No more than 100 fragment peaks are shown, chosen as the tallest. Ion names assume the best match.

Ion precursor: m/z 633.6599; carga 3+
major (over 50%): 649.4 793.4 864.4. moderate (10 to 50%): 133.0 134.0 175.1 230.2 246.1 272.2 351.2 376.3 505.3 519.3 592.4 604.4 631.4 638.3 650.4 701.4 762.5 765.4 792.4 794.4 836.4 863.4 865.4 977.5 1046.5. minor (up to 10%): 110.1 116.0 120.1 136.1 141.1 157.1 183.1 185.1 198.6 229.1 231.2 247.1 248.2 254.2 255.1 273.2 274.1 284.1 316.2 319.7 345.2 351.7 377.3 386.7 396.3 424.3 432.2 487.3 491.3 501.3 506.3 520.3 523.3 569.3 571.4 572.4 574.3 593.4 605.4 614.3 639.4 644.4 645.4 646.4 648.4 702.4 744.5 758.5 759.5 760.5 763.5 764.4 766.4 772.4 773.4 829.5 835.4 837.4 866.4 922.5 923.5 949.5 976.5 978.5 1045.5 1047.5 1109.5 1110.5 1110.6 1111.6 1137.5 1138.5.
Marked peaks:
- 376.3: y1+ +K(tmt)
- 793.4: y4+ +EC(cam)Q
- 977.5: y6+ +AL
- 792.4: y12++
- 505.3: b3+ +(tmt)-SST
- 592.4: b4+ +S
- 649.4: b5+ +G
- 922.5: b7+ +SW
- 762.5: b12++
- 574.3: b4-H2O+
- 631.4: b5-H2O+
- 377.3: y1+ isotope
- 506.3: b3+ isotope
- 593.4: b4+ isotope
- 650.4: b5+ isotope
- 794.4: y4+ isotope
- 978.5: y6+ isotope
Call: (tmt)-SSTSGSWALEC(cam)QK(tmt)
ID confidence: probable, 85%
Modified residues: a TMT 6/10/11-plex tag on the N-terminus, carbamidomethylation on C11 and a TMT 6/10/11-plex tag on K13
Elemental formula: C75[13C]8H133N19[15N]2O27S
Intensity explained: 36%
Cleavages seen: 7 of 12
Source protein: SCO-spondin (Sspo, Q8CG65)

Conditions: This sample is of Mus musculus origin. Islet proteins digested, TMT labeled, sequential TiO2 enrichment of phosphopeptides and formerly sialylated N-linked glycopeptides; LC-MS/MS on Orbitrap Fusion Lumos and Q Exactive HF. The sample: strain: C57BL/6J; material: pancreatic islets. Low-resolution MS/MS; allow 0.5 m/z on fragment masses.